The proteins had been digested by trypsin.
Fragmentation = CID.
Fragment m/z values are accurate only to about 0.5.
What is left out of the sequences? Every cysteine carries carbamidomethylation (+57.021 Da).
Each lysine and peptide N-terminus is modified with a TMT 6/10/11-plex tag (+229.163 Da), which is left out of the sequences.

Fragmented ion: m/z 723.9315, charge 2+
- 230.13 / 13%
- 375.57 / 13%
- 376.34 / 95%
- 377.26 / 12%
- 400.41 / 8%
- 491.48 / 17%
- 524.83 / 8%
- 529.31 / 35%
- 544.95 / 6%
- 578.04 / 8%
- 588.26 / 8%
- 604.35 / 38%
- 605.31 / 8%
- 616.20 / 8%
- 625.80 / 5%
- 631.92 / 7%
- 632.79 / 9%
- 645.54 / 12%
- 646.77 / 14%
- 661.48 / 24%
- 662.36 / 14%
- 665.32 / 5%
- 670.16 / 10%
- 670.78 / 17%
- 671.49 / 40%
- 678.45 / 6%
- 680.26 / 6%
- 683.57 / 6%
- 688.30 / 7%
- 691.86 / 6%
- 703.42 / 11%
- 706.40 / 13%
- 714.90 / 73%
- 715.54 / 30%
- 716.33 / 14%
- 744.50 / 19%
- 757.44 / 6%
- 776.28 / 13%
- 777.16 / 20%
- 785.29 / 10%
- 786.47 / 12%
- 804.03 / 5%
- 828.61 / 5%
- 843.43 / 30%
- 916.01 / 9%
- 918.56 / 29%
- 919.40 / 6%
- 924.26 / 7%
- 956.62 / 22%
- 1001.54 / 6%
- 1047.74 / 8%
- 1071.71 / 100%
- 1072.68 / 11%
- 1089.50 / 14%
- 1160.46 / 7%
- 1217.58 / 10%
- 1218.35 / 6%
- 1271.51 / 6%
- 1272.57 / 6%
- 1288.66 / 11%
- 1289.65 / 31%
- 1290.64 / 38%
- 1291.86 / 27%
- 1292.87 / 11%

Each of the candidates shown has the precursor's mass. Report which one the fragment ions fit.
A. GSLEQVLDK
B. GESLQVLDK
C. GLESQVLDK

C
Counting the matched b and y ions gives 10 for A, 10 for B and 14 for C.

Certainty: secure, 99%
Explained peaks: 1071.71 = b8, 376.34 = y1, 714.90 = precursor-H2O^2, 604.35 = y3, 529.31 = b3, 843.43 = b6, 918.56 = y6, 956.62 = b7, 744.50 = b5, 491.48 = y2, 377.26 = y1 iso1, 703.42 = y4, 1072.68 = b8 iso1, 400.41 = b2, 616.20 = b4, 1047.74 = y7, 605.31 = y3 iso1, 919.40 = y6 iso1